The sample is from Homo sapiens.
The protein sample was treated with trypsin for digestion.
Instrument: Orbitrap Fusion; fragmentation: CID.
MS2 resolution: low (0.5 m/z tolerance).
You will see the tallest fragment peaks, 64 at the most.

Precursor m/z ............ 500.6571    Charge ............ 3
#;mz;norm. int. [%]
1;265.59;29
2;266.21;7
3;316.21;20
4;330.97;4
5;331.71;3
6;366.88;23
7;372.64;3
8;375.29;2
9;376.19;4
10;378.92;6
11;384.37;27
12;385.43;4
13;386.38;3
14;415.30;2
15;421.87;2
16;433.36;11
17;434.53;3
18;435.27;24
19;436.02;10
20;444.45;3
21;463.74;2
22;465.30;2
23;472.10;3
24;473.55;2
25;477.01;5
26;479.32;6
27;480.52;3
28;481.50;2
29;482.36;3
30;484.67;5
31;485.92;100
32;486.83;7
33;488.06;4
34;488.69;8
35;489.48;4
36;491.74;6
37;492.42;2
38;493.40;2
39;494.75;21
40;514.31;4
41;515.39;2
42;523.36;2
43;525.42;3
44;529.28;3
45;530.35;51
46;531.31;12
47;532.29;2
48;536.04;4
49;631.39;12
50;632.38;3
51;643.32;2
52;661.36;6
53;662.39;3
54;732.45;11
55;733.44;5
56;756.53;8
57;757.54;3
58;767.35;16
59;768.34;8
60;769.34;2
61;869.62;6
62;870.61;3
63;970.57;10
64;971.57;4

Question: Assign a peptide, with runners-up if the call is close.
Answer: (tmt)-VTNVLITPGK(tmt), 99%

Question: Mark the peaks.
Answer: [(485.92, "b7 2+"), (530.35, "y3"), (435.27, "b6 2+"), (494.75, "parent-H2O 3+"), (316.21, "y4 2+"), (631.39, "y4"), (531.31, "y3 isotope"), (433.36, "y2"), (970.57, "b7"), (756.53, "b5"), (869.62, "b6"), (971.57, "b7 isotope"), (536.04, "y8 2+"), (434.53, "y2 isotope"), (757.54, "b5 isotope"), (870.61, "b6 isotope"), (632.38, "y4 isotope"), (643.32, "b4"), (415.30, "y2-H2O")]

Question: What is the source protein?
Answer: Proline-rich protein 11 (PRR11, Q96HE9), residues 281 to 290.

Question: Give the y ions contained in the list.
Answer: y2, y3, y4 and y8.